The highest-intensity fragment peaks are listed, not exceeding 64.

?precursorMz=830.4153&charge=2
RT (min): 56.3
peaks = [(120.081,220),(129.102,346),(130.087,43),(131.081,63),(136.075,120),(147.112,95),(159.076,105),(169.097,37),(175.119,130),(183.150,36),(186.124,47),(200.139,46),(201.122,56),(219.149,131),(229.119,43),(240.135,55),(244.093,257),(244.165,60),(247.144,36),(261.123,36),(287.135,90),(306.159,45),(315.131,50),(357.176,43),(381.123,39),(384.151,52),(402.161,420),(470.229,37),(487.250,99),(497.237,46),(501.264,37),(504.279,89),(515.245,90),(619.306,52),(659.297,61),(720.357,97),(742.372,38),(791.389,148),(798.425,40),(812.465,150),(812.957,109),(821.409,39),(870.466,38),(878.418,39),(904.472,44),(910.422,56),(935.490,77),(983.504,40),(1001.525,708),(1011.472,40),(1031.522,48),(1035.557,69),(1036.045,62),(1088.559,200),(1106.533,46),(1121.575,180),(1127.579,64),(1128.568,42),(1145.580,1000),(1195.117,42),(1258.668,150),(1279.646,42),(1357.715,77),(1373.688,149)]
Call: SAQDIGSPLATDELSR
Confidence: 0.99
Molecular formula: C68H114N20O28 | Explained intensity: 62%
Peak labels:
175.119: y1
504.279: y4
619.306: y5
720.357: y6
791.389: y7
904.472: y8
1001.525: y9
501.264: y9++
1088.559: y10
1145.580: y11
1258.668: y12
1373.688: y13
159.076: b2
287.135: b3
402.161: b4
515.245: b5
659.297: b7
487.250: y4-NH3
742.372: y14-H2O++
384.151: b4-H2O
497.237: b5-H2O
131.081: a2
821.409: p-H2O++
201.122: LS internal
229.119: DI internal
244.093: QD internal
315.131: AQD internal
357.176: QDI internal

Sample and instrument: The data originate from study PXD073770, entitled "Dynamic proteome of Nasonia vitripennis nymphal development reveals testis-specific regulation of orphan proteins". organism=Nasonia vitripennis. The proteins were cleaved with trypsin. Spectra were acquired on Q Exactive HF.